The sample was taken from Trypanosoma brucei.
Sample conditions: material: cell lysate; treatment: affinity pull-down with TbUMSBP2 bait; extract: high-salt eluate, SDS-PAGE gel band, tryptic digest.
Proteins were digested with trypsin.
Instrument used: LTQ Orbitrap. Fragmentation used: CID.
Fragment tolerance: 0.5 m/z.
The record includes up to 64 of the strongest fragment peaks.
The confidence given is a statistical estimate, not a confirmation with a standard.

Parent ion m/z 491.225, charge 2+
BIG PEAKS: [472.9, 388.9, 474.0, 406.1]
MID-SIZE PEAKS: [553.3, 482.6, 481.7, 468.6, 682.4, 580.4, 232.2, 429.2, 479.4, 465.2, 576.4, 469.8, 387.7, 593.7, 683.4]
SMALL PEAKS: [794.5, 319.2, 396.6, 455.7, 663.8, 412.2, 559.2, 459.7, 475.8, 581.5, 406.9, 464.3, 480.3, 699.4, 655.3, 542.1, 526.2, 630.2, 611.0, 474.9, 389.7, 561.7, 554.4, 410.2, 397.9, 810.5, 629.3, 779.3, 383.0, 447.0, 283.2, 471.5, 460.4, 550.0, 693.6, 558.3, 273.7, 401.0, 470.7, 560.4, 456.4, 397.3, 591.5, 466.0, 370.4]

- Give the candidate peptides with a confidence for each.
  GNQEFSSGR
Confidence: near certain, 99%

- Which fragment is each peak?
  232.2 is y2 | 283.2 is b3-NH3 | 319.2 is y3 | 406.1 is y4 | 412.2 is b4-NH3 | 429.2 is b4 | 553.3 is y5 | 554.4 is y5 M+1 | 576.4 is b5 | 682.4 is y6 | 683.4 is y6 M+1 | 810.5 is y7

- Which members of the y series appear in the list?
  y2, y3, y4, y5, y6 and y7.

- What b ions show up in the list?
  b4 and b5.